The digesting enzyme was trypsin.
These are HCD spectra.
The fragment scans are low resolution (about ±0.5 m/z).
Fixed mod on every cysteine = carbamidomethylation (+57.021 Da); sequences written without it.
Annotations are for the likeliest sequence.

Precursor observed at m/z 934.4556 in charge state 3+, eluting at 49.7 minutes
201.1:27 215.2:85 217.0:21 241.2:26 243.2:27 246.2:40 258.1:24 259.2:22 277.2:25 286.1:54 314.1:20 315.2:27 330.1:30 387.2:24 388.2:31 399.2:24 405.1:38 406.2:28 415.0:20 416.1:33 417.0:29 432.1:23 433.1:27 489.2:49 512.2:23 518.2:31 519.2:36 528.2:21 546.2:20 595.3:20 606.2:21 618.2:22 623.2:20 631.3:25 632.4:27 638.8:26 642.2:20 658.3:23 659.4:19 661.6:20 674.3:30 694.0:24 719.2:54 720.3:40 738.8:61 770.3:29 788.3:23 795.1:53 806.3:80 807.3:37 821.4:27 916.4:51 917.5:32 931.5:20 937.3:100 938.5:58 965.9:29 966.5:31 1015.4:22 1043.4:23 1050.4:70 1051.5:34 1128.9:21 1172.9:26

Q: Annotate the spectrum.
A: 246.2: y2, 432.1: y4, 489.2: y5, 618.2: y6, 719.2: y7, 806.3: y8, 937.3: y9, 1050.4: y10, 1128.9: y21²⁺, 215.2: b2, 286.1: b3, 433.1: b4, 638.8: b12²⁺, 674.3: b13²⁺, 738.8: b14²⁺, 795.1: b15²⁺, 788.3: y8-H2O, 528.2: b5-H2O, 1015.4: b9-H2O, 258.1: a3, 546.2: b5 or b10²⁺, 807.3: y8+i, 938.5: y9+i, 1051.5: y10+i

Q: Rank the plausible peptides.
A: TLAFISDREGDAAQLYIMSTEGGEAR
Match probability: 99%

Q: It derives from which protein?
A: Uncharacterized peptidase YuxL (yuxL, P39839), residues 77 to 102.

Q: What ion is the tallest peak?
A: m/z 937.3 corresponds to y9, i.e. the last 9 residues (MSTEGGEAR), charge 1+.

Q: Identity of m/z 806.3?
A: Ion y8 is the peak at m/z 806.3: the last 8 residues (STEGGEAR), charge 1+.

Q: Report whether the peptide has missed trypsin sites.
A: 1, after R8.